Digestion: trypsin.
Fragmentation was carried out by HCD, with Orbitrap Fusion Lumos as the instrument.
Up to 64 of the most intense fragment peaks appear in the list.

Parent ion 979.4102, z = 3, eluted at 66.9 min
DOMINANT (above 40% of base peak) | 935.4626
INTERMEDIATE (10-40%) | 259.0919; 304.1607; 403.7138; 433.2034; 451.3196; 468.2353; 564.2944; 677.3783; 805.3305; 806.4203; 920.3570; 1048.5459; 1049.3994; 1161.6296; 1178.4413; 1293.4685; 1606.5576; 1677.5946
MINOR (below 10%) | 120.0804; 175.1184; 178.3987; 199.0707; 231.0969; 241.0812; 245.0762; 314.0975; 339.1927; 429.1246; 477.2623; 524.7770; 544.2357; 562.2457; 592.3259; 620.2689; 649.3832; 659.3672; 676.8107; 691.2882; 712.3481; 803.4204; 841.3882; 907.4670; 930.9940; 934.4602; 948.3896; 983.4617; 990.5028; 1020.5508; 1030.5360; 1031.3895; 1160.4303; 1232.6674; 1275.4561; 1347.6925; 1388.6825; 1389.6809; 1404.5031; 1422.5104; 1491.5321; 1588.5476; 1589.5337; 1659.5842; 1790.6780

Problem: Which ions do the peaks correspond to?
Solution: [(175.1184, "y1 +R"), (304.1607, "y2 +E"), (433.2034, "y3 +E"), (562.2457, "y4 +E"), (691.2882, "y5 +E"), (805.3305, "y6 +N"), (920.3570, "y7 +D"), (1049.3994, "y8 +E"), (1178.4413, "y9 +E"), (1293.4685, "y10 +D"), (1422.5104, "y11 +E"), (477.2623, "b2 +[+304.2071]-GD"), (564.2944, "b3 +S"), (677.3783, "b4 +I"), (806.4203, "b5 +E"), (935.4626, "b6 +E"), (1048.5459, "b7 +I"), (1161.6296, "b8 +L"), (1232.6674, "b9 +A"), (1347.6925, "b10 +D"), (544.2357, "y4-H2O"), (1031.3895, "y8-H2O"), (1160.4303, "y9-H2O"), (1275.4561, "y10-H2O"), (1404.5031, "y11-H2O"), (1491.5321, "y12-H3PO4"), (1606.5576, "y13-H3PO4"), (1677.5946, "y14-H3PO4"), (1790.6780, "y15-H3PO4"), (659.3672, "b4-H2O"), (1030.5360, "b7-H2O"), (649.3832, "a4"), (907.4670, "a6"), (1020.5508, "a7"), (231.0969, "EE-CO internal"), (241.0812, "EE-H2O internal"), (245.0762, "ED internal"), (259.0919, "EE internal")]

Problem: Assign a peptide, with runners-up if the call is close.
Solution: {"[+304.2071]-GDSIEEILADS[+79.9663]EDEEDNEEEER": "almost certain"}

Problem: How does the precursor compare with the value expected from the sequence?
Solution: Error in ppm: +5.0 (calculated m/z 979.4053).

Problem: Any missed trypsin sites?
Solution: No.

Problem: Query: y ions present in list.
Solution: y1, y2, y3, y4, y5, y6, y7, y8, y9, y10 and y11.